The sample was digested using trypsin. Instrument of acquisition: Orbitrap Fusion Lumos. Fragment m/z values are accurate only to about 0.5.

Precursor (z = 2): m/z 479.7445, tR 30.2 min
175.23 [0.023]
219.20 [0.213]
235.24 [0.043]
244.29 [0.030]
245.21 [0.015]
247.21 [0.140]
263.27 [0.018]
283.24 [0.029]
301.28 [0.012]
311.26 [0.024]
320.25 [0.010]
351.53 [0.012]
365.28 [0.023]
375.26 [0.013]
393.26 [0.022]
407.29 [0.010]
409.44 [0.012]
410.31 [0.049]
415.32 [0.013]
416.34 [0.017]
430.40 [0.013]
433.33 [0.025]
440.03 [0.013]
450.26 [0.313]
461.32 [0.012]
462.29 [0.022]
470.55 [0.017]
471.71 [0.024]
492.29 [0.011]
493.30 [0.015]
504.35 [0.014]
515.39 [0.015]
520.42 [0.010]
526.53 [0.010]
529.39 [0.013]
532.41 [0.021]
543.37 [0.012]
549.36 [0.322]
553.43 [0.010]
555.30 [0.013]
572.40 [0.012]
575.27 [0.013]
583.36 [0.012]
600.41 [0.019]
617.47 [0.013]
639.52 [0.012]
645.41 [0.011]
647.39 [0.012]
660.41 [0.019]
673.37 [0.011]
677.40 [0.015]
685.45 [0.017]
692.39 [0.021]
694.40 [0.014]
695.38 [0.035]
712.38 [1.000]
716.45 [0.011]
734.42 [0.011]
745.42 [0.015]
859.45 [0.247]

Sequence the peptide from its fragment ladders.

Precursor: m/z 479.7445; charge: 2+; neutral mass: 957.474 Da.

For the y series, read from the C-terminus and start from water plus a proton (19.018):
y1 175.23: +156.21 = R
y3 393.26: +218.03 = possibly A + F, or A + M(+15.99), or M + S
y4 450.26: +57.00 = G
y5 549.36: +99.10 = V
y6 712.38: +163.02 = Y
y7 859.45: +147.07 = F
Remainder from the last y ion to MH+: 99.03 = V

b-ion ladder, read starting at the N-terminus, from a single proton (1.007):
b2 247.21: +246.20 = possibly D + M, or F + V, or M(+15.99) + V
b3 410.31: +163.10 = Y

Reading, N- to C-terminus: VFYVG[218.03 Da]R (unresolved stretches are given as masses).

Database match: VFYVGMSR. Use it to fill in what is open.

- MS: calculated 218.073, observed 218.03
Total: 957.474 Da calculated, 957.474 Da from the precursor.

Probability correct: 0.99
What each peak is:
175.23 → y1
393.26 → y3
450.26 → y4
549.36 → y5
712.38 → y6
859.45 → y7
247.21 → b2
410.31 → b3
244.29 → y2-H2O
433.33 → y4-NH3
532.41 → y5-NH3
695.38 → y6-NH3
219.20 → a2